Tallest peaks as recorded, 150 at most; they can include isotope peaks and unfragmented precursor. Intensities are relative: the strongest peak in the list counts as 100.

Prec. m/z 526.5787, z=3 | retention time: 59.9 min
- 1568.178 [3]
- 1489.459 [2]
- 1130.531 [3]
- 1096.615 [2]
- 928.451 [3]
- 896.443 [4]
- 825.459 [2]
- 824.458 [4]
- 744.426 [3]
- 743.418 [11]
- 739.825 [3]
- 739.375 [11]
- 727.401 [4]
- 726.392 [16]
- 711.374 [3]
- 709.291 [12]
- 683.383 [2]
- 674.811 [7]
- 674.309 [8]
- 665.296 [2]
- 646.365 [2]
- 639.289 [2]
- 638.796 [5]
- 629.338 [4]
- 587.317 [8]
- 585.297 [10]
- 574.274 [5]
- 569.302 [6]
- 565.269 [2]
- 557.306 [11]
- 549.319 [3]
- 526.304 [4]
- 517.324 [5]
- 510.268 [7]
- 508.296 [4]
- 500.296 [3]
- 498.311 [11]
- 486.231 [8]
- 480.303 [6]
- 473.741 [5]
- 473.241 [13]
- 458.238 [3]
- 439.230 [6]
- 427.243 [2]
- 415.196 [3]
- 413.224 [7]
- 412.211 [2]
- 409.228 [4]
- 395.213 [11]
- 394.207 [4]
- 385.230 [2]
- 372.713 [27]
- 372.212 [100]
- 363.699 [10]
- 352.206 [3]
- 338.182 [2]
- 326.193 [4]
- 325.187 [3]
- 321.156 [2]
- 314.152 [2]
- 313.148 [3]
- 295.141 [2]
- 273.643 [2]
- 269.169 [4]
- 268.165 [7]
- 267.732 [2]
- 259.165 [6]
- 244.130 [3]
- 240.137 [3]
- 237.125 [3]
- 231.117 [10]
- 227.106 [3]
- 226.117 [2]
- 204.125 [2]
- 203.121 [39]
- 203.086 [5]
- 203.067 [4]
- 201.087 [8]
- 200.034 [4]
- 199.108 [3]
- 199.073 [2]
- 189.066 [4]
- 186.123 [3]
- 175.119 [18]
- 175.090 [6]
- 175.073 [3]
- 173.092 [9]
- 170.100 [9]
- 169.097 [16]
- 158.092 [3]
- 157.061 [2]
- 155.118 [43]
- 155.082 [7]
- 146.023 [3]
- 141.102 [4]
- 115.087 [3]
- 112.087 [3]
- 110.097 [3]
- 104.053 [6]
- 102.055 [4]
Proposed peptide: VMAESDSDPESVRR
Assignment confidence: 99%
Modifications: none | Chemical formula: C62H104N20O26S | Theoretical neutral mass: 1576.7151 Da | Error: -0.5 ppm | Explained intensity: 54% | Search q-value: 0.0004 | Precursor neutral mass: 1576.714 Da
Peak annotations:
372.212 → y6++
203.121 → a2+
372.713 → y6++ iso1
175.119 → y1+
726.392 → y6-NH3+
473.241 → y8++
743.418 → y6+
231.117 → b2+
363.699 → y6-NH3++
173.092 → internal AE-CO
674.309 → y12++
201.087 → internal AE
674.811 → y12++ iso1
104.053 → M immonium
569.302 → internal PESVR
175.090 → internal MA-CO
259.165 → y4++
203.086 → internal MA
638.796 → y11++
517.324 → y4+
574.274 → y10++
473.741 → y8++ iso1
727.401 → y6-NH3+ iso1
629.338 → y5-NH3+
102.055 → E immonium
203.067 → internal SD
500.296 → y4-NH3+
112.087 → R-NH3 immonium
744.426 → y6+ iso1
175.073 → internal SD-CO
739.825 → y13++
158.092 → y1-NH3+
928.451 → y8-NH3+
565.269 → y10-H2O++
204.125 → a2+ iso1
646.365 → y5+
665.296 → y12-H2O++

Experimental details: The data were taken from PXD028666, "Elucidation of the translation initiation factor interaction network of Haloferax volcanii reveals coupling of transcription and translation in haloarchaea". Biological source: Haloferax volcanii. Sample conditions: material: cytoplasmic extract, nickel affinity eluate; extract: His6-tag co-affinity isolation, tryptic digest. Proteolytic enzyme: trypsin. The instrument was LTQ Orbitrap Velos, and the fragmentation method was HCD.